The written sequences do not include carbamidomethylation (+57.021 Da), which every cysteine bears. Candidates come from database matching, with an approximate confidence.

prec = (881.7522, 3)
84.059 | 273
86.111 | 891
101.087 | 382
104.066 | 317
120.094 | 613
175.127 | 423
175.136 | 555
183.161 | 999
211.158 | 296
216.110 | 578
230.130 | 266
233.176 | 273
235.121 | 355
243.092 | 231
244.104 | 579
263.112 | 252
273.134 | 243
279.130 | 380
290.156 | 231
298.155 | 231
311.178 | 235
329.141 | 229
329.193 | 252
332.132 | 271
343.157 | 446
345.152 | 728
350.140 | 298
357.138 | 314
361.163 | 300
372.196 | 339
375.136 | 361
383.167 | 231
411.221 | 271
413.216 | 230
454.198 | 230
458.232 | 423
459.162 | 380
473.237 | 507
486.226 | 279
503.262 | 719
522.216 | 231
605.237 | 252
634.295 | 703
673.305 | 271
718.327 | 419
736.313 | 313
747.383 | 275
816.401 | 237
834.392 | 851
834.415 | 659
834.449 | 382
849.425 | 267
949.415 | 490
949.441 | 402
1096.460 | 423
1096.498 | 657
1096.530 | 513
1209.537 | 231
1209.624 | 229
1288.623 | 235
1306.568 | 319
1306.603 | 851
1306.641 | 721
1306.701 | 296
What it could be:
- ITNEMFIQMTQPIFDSLMNVDR: 0.99
Modified residues: none | Formula: C115H183N29O36S3 | Mass error: -7.4 ppm | Bond coverage: 14 of 21 | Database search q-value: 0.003 | Measured neutral mass: 2642.235 Da | Stretches of unproven order: I1-N3, M5-F6, Q8-T10, N19-V20, D21-R22
Annotated peaks: 290.16 -> y(2) | 503.26 -> y(4) | 634.30 -> y(5) | 747.38 -> y(6) | 834.42 -> y(7) | 949.44 -> y(8) | 1096.50 -> y(9) | 1209.62 -> y(10) | 1306.64 -> y(11) | 329.19 -> b(3) | 458.23 -> b(4) | 736.31 -> b(6) | 849.43 -> b(7) | 1209.54 -> b(10) | 372.20 -> y(3)-NH3 | 486.23 -> y(4)-NH3 | 816.40 -> y(7)-H2O | 1288.62 -> y(11)-H2O | 311.18 -> b(3)-H2O | 718.33 -> b(6)-H2O | 329.14 -> internal NVD | 350.14 -> internal FDS | 375.14 -> internal NEM | 473.24 -> internal PIFD

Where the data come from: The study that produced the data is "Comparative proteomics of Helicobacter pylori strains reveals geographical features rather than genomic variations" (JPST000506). Sample conditions: organism: Helicobacter pylori. The digesting enzyme was trypsin.